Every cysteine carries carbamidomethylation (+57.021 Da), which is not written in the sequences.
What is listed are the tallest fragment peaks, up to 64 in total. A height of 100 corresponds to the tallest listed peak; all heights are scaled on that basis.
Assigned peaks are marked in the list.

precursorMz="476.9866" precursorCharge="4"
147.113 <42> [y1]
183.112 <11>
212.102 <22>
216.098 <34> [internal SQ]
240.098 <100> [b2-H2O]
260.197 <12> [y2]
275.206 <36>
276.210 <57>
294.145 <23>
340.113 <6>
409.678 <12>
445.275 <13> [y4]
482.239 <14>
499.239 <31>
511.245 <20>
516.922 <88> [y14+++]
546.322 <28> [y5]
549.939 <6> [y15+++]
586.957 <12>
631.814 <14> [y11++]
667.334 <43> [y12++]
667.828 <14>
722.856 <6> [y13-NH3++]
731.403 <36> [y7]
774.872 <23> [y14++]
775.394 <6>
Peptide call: EQVSQAHQHEGQTGQLK
Probability correct: 99%
Chemical formula: C78H125N27O29; Calculated monoisotopic mass: 1903.9137 Da; Error: +1.9 ppm; Intensity explained: 63%; Protein: Uncharacterized protein (PP_5426, A0A140FVX0); Stretches of unproven order: E1-Q2, S4-Q5, H7-E10, G11-Q12, G14-Q15

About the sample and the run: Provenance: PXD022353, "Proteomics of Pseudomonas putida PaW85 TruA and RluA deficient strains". The analysed material came from Pseudomonas putida KT2440. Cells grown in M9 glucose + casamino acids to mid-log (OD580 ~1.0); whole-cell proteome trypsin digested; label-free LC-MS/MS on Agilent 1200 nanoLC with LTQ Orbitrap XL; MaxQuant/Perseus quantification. Conditions of this sample: strain: PaW85 (KT2440 isogenic); material: whole cells; genotype: truA deletion; medium: M9 glucose + casamino acids; time: mid-log phase. Proteins were cut into peptides with trypsin. Instrument | LTQ Orbitrap XL.